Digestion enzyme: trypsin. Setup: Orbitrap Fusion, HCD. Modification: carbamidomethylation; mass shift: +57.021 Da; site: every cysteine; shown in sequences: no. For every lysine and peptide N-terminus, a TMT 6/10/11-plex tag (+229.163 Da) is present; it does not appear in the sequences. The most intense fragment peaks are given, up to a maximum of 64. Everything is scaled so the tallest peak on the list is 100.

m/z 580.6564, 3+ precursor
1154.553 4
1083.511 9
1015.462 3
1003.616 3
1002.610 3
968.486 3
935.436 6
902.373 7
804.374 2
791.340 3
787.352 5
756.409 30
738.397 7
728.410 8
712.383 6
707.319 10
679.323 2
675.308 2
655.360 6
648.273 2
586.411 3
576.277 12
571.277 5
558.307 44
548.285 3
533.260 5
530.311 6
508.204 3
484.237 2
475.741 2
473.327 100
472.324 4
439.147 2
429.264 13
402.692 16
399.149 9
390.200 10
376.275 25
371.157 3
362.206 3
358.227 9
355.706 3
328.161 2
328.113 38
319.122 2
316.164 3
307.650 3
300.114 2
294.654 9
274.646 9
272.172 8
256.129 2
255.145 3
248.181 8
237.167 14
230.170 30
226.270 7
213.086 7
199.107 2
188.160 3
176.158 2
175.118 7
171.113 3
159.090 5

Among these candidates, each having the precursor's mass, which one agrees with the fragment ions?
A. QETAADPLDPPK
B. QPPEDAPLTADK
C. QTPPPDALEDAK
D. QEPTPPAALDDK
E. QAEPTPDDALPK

The peptide is QAEPTPDDALPK (E). The b and y ion matches total 4 for A, 2 for B, 2 for C, 2 for D and 12 for E.

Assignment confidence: 0.99
Annotation: 171.113 -> int(PT-28), 199.107 -> int(PT), 213.086 -> int(PD), 230.170 -> intact tag, 237.167 -> y2^2, 328.113 -> int(PDD), 358.227 -> b1, 376.275 -> y1, 399.149 -> int(PDDA), 429.264 -> b2, 473.327 -> y2, 530.311 -> a3, 558.307 -> b3, 586.411 -> y3, 655.360 -> b4, 728.410 -> a5, 738.397 -> b5-18, 756.409 -> b5, 968.486 -> b7, 1083.511 -> b8, 1154.553 -> b9